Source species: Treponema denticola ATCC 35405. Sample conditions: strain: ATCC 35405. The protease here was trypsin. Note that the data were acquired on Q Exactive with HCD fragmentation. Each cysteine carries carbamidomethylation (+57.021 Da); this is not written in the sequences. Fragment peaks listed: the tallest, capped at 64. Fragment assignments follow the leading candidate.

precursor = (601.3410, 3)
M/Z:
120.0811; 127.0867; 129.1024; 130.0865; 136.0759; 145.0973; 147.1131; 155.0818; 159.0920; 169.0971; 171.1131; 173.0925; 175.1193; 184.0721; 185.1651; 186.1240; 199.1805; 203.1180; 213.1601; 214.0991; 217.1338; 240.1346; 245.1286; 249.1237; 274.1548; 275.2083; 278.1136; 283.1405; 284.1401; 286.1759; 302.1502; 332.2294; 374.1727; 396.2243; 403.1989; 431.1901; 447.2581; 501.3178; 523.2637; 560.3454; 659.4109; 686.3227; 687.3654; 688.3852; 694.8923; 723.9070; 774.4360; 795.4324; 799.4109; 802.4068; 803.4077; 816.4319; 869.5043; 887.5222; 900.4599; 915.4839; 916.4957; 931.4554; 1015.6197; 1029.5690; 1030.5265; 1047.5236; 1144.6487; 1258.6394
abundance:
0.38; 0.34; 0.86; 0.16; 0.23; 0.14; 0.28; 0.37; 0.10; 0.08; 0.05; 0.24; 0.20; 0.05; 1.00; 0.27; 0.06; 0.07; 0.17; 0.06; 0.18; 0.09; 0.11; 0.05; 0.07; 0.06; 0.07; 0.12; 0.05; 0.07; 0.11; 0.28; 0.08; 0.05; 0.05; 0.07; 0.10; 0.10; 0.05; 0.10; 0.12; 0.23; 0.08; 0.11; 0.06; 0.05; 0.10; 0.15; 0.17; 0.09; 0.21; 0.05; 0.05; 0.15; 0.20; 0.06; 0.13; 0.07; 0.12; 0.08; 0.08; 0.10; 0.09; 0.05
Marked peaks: 147.1131 = y1+ +K; 275.2083 = y2+ +K; 332.2294 = y3+ +G; 447.2581 = y4+ +D; 560.3454 = y5+ +L; 659.4109 = y6+ +V; 774.4360 = y7+ +D; 887.5222 = y8+ +L; 1015.6197 = y9+ +K; 1144.6487 = y10+ +E; 694.8923 = y12++ +PF; 795.4324 = y15++ +GSG; 213.1601 = b2+ +VI; 129.1024 = y1-H2O+; 130.0865 = y1-NH3+; 869.5043 = y8-H2O+; 396.2243 = b5-H2O+; 185.1651 = a2+; 374.1727 = int PFE; 431.1901 = int GPFE; 120.0811 = immonium F
Leading candidate: VIGSGPFEKLDVLDGKK, 99%
Elemental formula: C82H136N20O25; Calculated monoisotopic mass: 1800.9985 Da; Precursor mass error: +1.5 ppm; Share of listed intensity explained: 46%; Cleavages seen: 12 of 16; Organism: Treponema denticola
Looks chimeric with: GPFTLYNYAR, 2+, precursor 601.31. Ions: 155.0818 = b2+; 175.1193 = y1+; 302.1502 = b3+; 403.1989 = b4+; 523.2637 = y4+; 686.3227 = y5+; 799.4109 = y6+; 900.4599 = y7+; 1047.5236 = y8+